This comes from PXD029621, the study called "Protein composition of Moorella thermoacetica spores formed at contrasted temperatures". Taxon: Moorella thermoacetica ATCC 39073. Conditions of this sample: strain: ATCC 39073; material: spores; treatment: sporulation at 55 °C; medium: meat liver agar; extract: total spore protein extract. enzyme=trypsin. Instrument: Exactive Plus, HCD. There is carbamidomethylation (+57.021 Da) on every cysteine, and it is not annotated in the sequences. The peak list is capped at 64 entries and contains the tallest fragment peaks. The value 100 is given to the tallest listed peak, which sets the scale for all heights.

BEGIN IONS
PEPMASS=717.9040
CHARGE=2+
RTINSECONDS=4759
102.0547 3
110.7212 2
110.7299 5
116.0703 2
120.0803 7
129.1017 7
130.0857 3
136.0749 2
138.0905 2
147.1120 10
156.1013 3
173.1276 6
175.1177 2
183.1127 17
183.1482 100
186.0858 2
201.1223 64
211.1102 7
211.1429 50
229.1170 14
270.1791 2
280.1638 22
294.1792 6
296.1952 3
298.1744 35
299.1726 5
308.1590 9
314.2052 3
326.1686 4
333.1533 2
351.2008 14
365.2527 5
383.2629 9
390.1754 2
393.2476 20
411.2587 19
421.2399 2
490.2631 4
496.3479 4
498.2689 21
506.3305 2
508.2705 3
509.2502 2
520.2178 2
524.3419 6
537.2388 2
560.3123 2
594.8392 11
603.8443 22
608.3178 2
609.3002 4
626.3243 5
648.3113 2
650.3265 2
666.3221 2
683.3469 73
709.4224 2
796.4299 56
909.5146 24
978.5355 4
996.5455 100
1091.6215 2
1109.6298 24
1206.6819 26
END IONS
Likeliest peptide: EVPLSLIGQFGFK
Est. probability: 0.99
Modifications: none
Cleavages seen: 11 of 12
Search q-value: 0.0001
Measured neutral mass: 1433.793 Da
Stretches of unproven order: E1-V2
Interpreted peaks: {"y(1)": 147.1120, "y(2)": 294.1792, "y(3)": 351.2008, "y(4)": 498.2689, "y(5)": 626.3243, "y(6)": 683.3469, "y(7)": 796.4299, "y(8)": 909.5146, "y(9)": 996.5455, "y(10)": 1109.6298, "y(11)": 1206.6819, "y(11)^2": 603.8443, "b(2)": 229.1170, "b(3)": 326.1686, "y(1)-H2O": 129.1017, "y(1)-NH3": 130.0857, "y(5)-NH3": 609.3002, "y(6)-NH3": 666.3221, "y(9)-H2O": 978.5355, "y(9)-NH3^2": 490.2631, "y(10)-H2O": 1091.6215, "y(11)-H2O^2": 594.8392, "b(3)-H2O": 308.1590, "b(4)-H2O": 421.2399, "b(5)-H2O": 508.2705, "a(1)": 102.0547, "a(2)": 201.1223, "a(3)": 298.1744, "int(PL-CO)": 183.1482, "int(GQ)": 186.0858, "int(PL)": 211.1429, "int(LSL-H2O)": 296.1952, "int(LSL)": 314.2052, "int(GQF)": 333.1533, "int(GQFG)": 390.1754, "int(PLSL)": 411.2587, "int(PLSLI)": 524.3419, "immonium F": 120.0803}